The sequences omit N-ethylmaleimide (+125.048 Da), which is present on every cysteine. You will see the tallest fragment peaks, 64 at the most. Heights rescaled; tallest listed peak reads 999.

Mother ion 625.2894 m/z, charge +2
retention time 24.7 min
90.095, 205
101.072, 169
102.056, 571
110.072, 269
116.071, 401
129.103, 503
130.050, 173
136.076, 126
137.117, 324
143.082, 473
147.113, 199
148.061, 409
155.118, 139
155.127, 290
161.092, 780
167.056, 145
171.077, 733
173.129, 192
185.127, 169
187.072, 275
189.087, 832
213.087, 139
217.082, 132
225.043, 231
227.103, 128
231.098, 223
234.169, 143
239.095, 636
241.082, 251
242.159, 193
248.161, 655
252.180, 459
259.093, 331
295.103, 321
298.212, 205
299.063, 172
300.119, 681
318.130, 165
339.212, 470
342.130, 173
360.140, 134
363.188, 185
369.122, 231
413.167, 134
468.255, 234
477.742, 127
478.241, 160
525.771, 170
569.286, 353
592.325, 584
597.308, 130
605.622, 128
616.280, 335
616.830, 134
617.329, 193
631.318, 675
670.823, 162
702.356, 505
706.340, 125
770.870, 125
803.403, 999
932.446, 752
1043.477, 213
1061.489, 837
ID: STEETAYESPK(+8) [firm]
Mods: a heavy SILAC label on K11
Elemental formula: C46[13C]6H80N10[15N]2O23
Calculated monoisotopic mass: 1248.5601 Da
Precursor error: +3.3 ppm
Explained intensity: 56%
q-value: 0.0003
Measured neutral mass: 1248.564 Da
Stretches of unproven order: S1-T2
Assigned peaks: y7 at 803.403 | y9 at 1061.489 | b2 at 189.087 | a2 at 161.092 | y8 at 932.446 | b2-H2O at 171.077 | b3-H2O at 300.119 | y5 at 631.318 | Imm-E at 102.056 | y6 at 702.356 | y3 at 339.212 | y2 at 252.180 | prec-H2O(2+) at 616.280 | int EE at 259.093 | y1-H2O at 137.117 | y1 at 155.127 | int EE-H2O at 241.082 | y4 at 468.255 | int TE at 231.098 | y9-H2O at 1043.477 | int TEE-H2O at 342.130 | b3 at 318.130 | y2-H2O at 234.169 | int TE-H2O at 213.087 | int TEE at 360.140 | int ES at 217.082 | Imm-Y at 136.076

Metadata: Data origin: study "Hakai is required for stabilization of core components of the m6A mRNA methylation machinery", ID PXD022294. Material from Drosophila melanogaster was analysed. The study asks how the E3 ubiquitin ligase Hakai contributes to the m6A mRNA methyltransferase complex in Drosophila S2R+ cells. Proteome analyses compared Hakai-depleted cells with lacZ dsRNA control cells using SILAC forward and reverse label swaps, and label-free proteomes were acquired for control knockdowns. Experimental condition: strain: S2R+; material: cells; silac mix: Hakai knockdown (heavy) vs lacZ control knockdown (light), forward. Digested with trypsin. Measured on Q Exactive Plus (HCD).